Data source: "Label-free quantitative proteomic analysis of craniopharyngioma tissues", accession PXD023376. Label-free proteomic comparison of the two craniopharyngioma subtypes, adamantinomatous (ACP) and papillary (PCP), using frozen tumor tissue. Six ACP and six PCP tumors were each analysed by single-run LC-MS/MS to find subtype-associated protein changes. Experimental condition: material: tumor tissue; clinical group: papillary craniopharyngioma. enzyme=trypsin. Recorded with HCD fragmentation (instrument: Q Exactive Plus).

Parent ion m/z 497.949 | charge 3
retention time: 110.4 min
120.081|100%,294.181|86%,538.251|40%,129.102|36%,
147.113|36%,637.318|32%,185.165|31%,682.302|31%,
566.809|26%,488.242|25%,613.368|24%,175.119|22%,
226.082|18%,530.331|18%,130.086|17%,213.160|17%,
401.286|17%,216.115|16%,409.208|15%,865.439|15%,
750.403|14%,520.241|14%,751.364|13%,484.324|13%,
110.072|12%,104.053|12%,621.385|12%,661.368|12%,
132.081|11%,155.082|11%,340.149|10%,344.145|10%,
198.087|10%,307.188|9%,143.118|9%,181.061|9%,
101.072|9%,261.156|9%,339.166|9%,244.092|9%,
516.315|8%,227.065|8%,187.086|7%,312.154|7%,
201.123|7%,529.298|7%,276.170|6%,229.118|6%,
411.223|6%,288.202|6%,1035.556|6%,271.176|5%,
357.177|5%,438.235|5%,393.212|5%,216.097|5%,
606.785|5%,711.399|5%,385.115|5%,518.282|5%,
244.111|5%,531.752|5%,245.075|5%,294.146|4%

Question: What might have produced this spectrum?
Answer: VLFPGIEDHPVLR (99%)

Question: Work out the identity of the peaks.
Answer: 110.07 = immonium H | 120.08 = immonium F | 175.12 = y1 | 185.17 = a2 | 213.16 = b2 | 271.18 = y2-NH3 | 288.20 = y2 | 484.32 = y4 | 518.28 = y9^2+ | 566.81 = y10^2+ | 621.39 = y5 | 1035.56 = y9

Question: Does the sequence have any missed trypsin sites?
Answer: Zero missed sites.

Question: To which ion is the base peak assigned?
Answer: m/z 120.081 is labelled immonium F, which refers to the immonium ion of phenylalanine.

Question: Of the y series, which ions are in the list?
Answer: y1, y2, y4, y5, y9 and y10.